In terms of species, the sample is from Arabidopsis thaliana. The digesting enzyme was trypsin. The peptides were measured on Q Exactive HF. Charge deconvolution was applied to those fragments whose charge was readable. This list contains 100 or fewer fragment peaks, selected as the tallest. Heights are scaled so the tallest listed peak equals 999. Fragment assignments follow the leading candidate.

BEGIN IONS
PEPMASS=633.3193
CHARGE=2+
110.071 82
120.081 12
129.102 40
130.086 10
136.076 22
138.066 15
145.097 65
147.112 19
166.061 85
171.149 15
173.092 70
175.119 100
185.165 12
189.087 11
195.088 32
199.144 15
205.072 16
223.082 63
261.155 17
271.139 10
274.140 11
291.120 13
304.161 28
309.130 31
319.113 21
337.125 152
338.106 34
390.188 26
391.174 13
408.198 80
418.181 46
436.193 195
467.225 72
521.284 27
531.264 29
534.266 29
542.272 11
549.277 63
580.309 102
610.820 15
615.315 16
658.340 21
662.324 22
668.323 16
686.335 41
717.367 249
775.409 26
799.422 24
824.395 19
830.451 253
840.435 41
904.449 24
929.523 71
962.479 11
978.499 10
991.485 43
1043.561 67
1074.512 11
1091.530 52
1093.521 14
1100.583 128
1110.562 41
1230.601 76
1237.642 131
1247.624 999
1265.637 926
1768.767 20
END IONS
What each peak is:
mz,ion
175.119,y1
304.161,y2
467.225,y3
580.309,y4
717.367,y5
830.451,y6
929.523,y7
1043.561,y8
1100.583,y9
166.061,b1
223.082,b2
337.125,b3
436.193,b4
549.277,b5
686.335,b6
799.422,b7
962.479,b8
1091.530,b9
205.072,b2-H2O
319.113,b3-H2O
418.181,b4-H2O
531.264,b5-H2O
668.323,b6-H2O
138.066,a1
195.088,a2
309.130,a3
408.198,a4
521.284,a5
658.340,a6
1265.637,prec
271.139,int. GNV
110.071,imm(H)
136.076,imm(Y)
Potential peptides: {"[Formyl]-HGNVLHLYER": "good, 90%"}
Modified residues: formylation on the N-terminus | Formula: C56H84N18O16 | Calculated mass: 1264.6313 Da | Explained intensity: 62% | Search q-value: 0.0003 | Precursor neutral mass: 1264.624 Da